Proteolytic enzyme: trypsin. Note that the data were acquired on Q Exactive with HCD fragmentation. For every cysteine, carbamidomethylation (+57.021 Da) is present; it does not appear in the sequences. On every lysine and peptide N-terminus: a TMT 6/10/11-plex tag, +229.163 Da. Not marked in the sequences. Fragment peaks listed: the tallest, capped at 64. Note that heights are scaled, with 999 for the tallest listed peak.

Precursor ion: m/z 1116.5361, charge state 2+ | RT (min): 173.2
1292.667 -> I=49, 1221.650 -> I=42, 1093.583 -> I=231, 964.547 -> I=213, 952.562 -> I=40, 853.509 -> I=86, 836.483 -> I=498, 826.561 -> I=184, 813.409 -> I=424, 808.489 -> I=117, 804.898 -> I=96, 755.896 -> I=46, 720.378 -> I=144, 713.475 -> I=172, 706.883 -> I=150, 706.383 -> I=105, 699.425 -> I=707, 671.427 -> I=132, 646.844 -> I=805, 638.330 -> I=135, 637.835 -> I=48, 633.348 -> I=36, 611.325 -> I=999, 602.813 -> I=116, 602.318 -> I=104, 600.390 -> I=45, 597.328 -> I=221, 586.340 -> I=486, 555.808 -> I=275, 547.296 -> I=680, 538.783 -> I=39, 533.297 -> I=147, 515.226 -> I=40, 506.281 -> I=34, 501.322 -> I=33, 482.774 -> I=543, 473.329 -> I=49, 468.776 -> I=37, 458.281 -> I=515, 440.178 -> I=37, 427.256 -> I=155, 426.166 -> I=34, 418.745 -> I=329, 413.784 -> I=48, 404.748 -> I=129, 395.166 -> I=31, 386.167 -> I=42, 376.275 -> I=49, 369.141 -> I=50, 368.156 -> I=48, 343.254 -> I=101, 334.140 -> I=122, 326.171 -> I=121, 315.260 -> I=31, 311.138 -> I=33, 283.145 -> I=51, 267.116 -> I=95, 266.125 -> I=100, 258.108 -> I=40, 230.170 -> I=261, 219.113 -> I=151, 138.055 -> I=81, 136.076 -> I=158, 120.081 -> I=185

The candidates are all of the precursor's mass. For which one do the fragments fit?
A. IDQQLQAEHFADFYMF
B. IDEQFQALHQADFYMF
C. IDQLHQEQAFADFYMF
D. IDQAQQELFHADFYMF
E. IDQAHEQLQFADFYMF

C - IDQLHQEQAFADFYMF. How many b and y ions match? 8 for A, 5 for B, 13 for C, 6 for D and 8 for E.

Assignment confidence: 0.99
Interpreted peaks:
  343.254 b(1)
  458.281 b(2)
  586.340 b(3)
  699.425 b(4)
  836.483 b(5)
  964.547 b(6)
  1093.583 b(7)
  1221.650 b(8)
  611.325 b(8)²⁺
  646.844 b(9)²⁺
  720.378 b(10)²⁺
  755.896 b(11)²⁺
  813.409 b(12)²⁺
  602.318 b(8)-H2O²⁺
  602.813 b(8)-NH3²⁺
  637.835 b(9)-H2O²⁺
  638.330 b(9)-NH3²⁺
  804.898 b(12)-NH3²⁺
  315.260 a(1)
  671.427 a(4)
  808.489 a(5)
  219.113 internal AF
  258.108 internal QE
  266.125 internal HQ
  283.145 internal FY-CO
  311.138 internal FY
  334.140 internal FAD
  368.156 internal QEQ-H2O
  386.167 internal QEQ
  395.166 internal HQE
  426.166 internal DFY
  120.081 imm(F)
  136.076 imm(Y)
  230.170 whole tag